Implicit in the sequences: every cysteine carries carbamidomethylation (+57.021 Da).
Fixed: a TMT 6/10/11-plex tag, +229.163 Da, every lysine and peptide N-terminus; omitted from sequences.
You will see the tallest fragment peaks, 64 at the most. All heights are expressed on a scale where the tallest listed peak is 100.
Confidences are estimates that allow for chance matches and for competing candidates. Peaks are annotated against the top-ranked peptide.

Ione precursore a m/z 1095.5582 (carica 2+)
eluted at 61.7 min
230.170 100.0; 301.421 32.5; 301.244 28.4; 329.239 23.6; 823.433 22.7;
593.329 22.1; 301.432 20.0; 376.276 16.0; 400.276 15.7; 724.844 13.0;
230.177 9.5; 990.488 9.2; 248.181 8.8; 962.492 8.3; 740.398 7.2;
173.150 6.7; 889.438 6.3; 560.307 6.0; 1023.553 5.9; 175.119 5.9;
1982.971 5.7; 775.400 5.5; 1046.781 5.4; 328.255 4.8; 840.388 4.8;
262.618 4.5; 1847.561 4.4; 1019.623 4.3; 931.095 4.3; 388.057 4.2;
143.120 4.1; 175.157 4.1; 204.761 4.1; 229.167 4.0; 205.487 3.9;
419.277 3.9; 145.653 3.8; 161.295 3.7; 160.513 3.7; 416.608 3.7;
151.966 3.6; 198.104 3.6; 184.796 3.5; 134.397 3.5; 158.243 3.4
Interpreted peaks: 230.17 -> whole tag, 301.24 -> a1, 329.24 -> b1, 376.28 -> y1, 400.28 -> b2, 560.31 -> b3, 593.33 -> y3, 740.40 -> y4, 775.40 -> b5, 823.43 -> y5-CH4SO, 889.44 -> b6, 962.49 -> a7, 990.49 -> b7, 1023.55 -> y7-CH4SO
Likeliest peptide: VACTNNTLSLM(ox)FGCK (confident)
Modified residues: oxidation on M11; Theoretical neutral mass: 2189.1049 Da; Error: -1.4 ppm; Share of listed intensity explained: 59%; Bonds covered: 9 of 14; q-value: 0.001; Taxon: Mus musculus; Order not fixed by the main ion series: T4-N5, L8-M11, G13-C14

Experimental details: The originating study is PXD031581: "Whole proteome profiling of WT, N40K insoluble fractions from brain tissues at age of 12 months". The sample was obtained from Mus musculus. The digestion used trypsin. Measured on Q Exactive HF (HCD).